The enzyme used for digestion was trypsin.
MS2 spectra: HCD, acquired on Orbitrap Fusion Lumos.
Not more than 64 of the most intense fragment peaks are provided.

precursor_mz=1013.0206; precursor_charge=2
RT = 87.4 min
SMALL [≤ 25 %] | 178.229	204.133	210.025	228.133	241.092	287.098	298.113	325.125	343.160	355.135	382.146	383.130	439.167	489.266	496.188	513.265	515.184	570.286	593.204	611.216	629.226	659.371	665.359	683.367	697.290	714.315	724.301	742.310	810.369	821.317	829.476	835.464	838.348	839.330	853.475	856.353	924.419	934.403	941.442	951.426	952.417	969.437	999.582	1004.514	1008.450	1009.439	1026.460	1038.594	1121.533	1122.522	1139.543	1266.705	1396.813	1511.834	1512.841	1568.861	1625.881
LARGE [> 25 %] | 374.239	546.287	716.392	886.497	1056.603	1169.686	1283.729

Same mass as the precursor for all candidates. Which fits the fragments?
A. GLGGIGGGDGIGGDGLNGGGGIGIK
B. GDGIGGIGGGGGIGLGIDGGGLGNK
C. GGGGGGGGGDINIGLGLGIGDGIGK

Candidate C: GGGGGGGGGDINIGLGLGIGDGIGK.

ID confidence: near certain
Peak identities: y2 at 204.133 | internal-IN at 228.133 | internal-GGGD at 287.098 | b6-H2O at 325.125 | internal-DIN at 343.160 | y4 at 374.239 | b7-H2O at 382.146 | b8-H2O at 439.167 | y5 at 489.266 | b9-H2O at 496.188 | y6 at 546.287 | b10-H2O at 611.216 | b10 at 629.226 | y7 at 659.371 | a11 at 714.315 | y8 at 716.392 | b11-H2O at 724.301 | b11 at 742.310 | y9 at 829.476 | b12-H2O at 838.348 | b12-NH3 at 839.330 | b12 at 856.353 | y10 at 886.497 | a13 at 941.442 | b13-H2O at 951.426 | b13-NH3 at 952.417 | b13 at 969.437 | y11 at 999.582 | p-NH3^2 at 1004.514 | b14-H2O at 1008.450 | b14-NH3 at 1009.439 | b14 at 1026.460 | y12-H2O at 1038.594 | y12 at 1056.603 | b15-H2O at 1121.533 | b15-NH3 at 1122.522 | b15 at 1139.543 | y13 at 1169.686 | y14-NH3 at 1266.705 | y14 at 1283.729 | y15 at 1396.813 | y16 at 1511.834 | y16+i at 1512.841 | y17 at 1568.861 | y18 at 1625.881